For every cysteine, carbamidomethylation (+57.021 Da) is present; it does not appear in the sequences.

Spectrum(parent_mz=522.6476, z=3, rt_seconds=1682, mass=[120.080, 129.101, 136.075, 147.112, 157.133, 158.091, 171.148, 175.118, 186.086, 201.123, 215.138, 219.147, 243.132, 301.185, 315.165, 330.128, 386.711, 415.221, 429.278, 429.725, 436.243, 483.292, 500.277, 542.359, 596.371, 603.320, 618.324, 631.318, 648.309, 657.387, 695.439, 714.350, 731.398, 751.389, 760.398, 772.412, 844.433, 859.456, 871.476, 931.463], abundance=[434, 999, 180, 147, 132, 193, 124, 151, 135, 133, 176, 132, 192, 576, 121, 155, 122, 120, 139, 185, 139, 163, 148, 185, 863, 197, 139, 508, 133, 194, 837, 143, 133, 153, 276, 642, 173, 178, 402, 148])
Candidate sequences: {"KPVGTLVVDDLKPGK": "very strong"}
Mods: none; Chemical formula: C71H124N18O21; Mass error: +1.4 ppm; Cleavages seen: 9 of 14; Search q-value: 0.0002; Precursor neutral mass: 1564.921 Da
Annotated peaks: [(129.10, "y1-H2O"), (147.11, "y1"), (215.14, "int(TL)"), (301.19, "y3"), (330.13, "int(VDD)"), (386.71, "y7²⁺"), (429.28, "y4"), (436.24, "y8²⁺"), (483.29, "b5"), (542.36, "y5"), (596.37, "b6"), (657.39, "y6"), (695.44, "b7"), (772.41, "y7"), (871.48, "y8")]
Likely co-fragmented peptide: LSNVMEVPR [z=2] - y1 175.12, b2 201.12, b3 315.17, y4 500.28, y5 631.32, y8 931.46

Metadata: Protease used: trypsin. Fragment spectra were generated by HCD and measured on Orbitrap Exploris 480.